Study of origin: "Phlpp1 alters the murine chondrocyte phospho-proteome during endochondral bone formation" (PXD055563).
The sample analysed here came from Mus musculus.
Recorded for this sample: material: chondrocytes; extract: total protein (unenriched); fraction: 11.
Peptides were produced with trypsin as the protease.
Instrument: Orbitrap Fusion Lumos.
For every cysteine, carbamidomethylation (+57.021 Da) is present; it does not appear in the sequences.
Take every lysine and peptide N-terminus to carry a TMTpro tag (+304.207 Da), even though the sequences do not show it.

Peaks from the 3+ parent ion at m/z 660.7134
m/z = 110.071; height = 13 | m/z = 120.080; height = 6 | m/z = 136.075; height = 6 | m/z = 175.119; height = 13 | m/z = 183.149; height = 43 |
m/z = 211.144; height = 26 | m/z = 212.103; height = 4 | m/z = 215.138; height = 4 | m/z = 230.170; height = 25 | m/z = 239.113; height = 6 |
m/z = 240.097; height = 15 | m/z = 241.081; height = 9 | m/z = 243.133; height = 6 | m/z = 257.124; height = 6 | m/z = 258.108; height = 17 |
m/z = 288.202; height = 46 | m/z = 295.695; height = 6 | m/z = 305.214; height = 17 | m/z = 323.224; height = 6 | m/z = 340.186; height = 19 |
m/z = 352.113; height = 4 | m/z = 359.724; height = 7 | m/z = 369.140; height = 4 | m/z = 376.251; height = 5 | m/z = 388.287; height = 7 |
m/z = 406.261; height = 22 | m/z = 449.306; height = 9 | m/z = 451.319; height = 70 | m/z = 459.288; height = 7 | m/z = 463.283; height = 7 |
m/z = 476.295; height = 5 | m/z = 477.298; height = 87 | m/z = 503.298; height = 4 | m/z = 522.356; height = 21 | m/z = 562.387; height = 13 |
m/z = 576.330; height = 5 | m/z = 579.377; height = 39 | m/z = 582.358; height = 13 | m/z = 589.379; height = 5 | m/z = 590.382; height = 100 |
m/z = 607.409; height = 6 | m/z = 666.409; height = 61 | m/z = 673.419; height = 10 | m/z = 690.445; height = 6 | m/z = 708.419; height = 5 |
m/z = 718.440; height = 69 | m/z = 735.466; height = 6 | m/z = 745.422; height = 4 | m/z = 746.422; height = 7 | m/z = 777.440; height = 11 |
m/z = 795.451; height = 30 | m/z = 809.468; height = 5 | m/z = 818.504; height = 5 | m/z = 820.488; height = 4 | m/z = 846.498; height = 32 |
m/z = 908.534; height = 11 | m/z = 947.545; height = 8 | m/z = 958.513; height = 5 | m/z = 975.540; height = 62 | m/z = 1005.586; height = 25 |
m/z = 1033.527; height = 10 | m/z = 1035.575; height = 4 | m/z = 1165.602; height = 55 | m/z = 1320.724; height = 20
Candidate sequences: {"TAIQQEPLESGAK": "99%"}
Mods: only the fixed ones
Calculated mass: 1979.1185 Da
Matched intensity: 72%
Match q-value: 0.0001
Taxon: Mus musculus
Residues whose order the peaks leave open: none
What each peak is:
m/z = 110.071; height = 13; assignment = ? | m/z = 120.080; height = 6; assignment = ? | m/z = 136.075; height = 6; assignment = ? | m/z = 175.119; height = 13; assignment = ? | m/z = 183.149; height = 43; assignment = PL-CO internal |
m/z = 211.144; height = 26; assignment = PL internal | m/z = 212.103; height = 4; assignment = ? | m/z = 215.138; height = 4; assignment = LE-CO internal | m/z = 230.170; height = 25; assignment = ? | m/z = 239.113; height = 6; assignment = ? |
m/z = 240.097; height = 15; assignment = QE-H2O internal | m/z = 241.081; height = 9; assignment = ? | m/z = 243.133; height = 6; assignment = LE internal | m/z = 257.124; height = 6; assignment = QQ internal | m/z = 258.108; height = 17; assignment = QE internal |
m/z = 288.202; height = 46; assignment = ? | m/z = 295.695; height = 6; assignment = ? | m/z = 305.214; height = 17; assignment = tag ion | m/z = 323.224; height = 6; assignment = ? | m/z = 340.186; height = 19; assignment = EPL internal |
m/z = 352.113; height = 4; assignment = ? | m/z = 359.724; height = 7; assignment = ? | m/z = 369.140; height = 4; assignment = ? | m/z = 376.251; height = 5; assignment = ? | m/z = 388.287; height = 7; assignment = ? |
m/z = 406.261; height = 22; assignment = b1+ | m/z = 449.306; height = 9; assignment = a2+ | m/z = 451.319; height = 70; assignment = y1+ | m/z = 459.288; height = 7; assignment = b2-H2O+ | m/z = 463.283; height = 7; assignment = ? |
m/z = 476.295; height = 5; assignment = ? | m/z = 477.298; height = 87; assignment = b2+ | m/z = 503.298; height = 4; assignment = y7++ | m/z = 522.356; height = 21; assignment = y2+ | m/z = 562.387; height = 13; assignment = a3+ |
m/z = 576.330; height = 5; assignment = ? | m/z = 579.377; height = 39; assignment = y3+ | m/z = 582.358; height = 13; assignment = ? | m/z = 589.379; height = 5; assignment = ? | m/z = 590.382; height = 100; assignment = b3+ |
m/z = 607.409; height = 6; assignment = ? | m/z = 666.409; height = 61; assignment = y4+ | m/z = 673.419; height = 10; assignment = ? | m/z = 690.445; height = 6; assignment = a4+ | m/z = 708.419; height = 5; assignment = ? |
m/z = 718.440; height = 69; assignment = b4+ | m/z = 735.466; height = 6; assignment = ? | m/z = 745.422; height = 4; assignment = ? | m/z = 746.422; height = 7; assignment = ? | m/z = 777.440; height = 11; assignment = y5-H2O+ |
m/z = 795.451; height = 30; assignment = y5+ | m/z = 809.468; height = 5; assignment = ? | m/z = 818.504; height = 5; assignment = a5+ | m/z = 820.488; height = 4; assignment = ? | m/z = 846.498; height = 32; assignment = b5+ |
m/z = 908.534; height = 11; assignment = y6+ | m/z = 947.545; height = 8; assignment = a6+ | m/z = 958.513; height = 5; assignment = b6-NH3+ | m/z = 975.540; height = 62; assignment = b6+ | m/z = 1005.586; height = 25; assignment = y7+ |
m/z = 1033.527; height = 10; assignment = ? | m/z = 1035.575; height = 4; assignment = ? | m/z = 1165.602; height = 55; assignment = ? | m/z = 1320.724; height = 20; assignment = ?
Probable co-eluting peptide: ASPLFSQHTAADK, charge 3, m/z 661.04; its peaks: 463.283 = b2+ | 673.419 = b4+ | 708.419 = y4+ | 809.468 = y5+ | 820.488 = b5+ | 1035.575 = b7+